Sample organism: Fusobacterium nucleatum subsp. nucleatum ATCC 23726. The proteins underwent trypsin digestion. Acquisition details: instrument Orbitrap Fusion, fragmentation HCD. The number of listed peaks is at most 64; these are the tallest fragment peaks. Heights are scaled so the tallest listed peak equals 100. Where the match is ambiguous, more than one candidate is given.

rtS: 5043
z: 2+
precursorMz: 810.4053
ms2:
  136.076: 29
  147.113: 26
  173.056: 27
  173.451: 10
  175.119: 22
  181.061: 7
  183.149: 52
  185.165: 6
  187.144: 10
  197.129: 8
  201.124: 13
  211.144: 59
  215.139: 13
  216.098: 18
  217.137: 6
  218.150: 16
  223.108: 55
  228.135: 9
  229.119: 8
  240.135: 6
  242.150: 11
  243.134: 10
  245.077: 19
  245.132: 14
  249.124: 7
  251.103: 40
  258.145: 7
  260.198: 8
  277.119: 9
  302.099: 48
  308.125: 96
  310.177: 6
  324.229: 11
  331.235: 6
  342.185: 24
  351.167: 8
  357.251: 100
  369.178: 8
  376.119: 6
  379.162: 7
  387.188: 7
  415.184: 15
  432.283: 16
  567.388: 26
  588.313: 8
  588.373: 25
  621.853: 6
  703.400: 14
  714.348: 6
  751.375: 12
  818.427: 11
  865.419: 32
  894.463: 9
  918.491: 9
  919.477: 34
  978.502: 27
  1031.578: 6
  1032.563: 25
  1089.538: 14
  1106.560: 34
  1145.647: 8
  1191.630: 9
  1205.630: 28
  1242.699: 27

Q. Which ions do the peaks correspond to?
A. 175.119 [y1], 588.313 [y5], 751.375 [y6], 865.419 [y7], 978.502 [y8], 1106.560 [y9], 1205.630 [y10], 173.056 [b2], 302.099 [b3], 415.184 [b4], 1089.538 [y9-NH3], 387.188 [a4], 136.076 [Imm-Y]

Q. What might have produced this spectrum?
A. GDEIVQLNYNAIDR
Probability correct: 99%

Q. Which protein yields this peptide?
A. Pyruvate:ferredoxin (Flavodoxin) oxidoreductase (nifJ, A0A3P1VZP4), residues 593 to 606; number of other genes with the same peptide: 1.

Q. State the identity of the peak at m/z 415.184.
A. The peak at m/z 415.184 comes from b4, that is, the first 4 residues (GDEI), charge 1+.

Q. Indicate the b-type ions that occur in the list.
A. b2, b3 and b4.

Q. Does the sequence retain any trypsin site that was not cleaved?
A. Count: 0.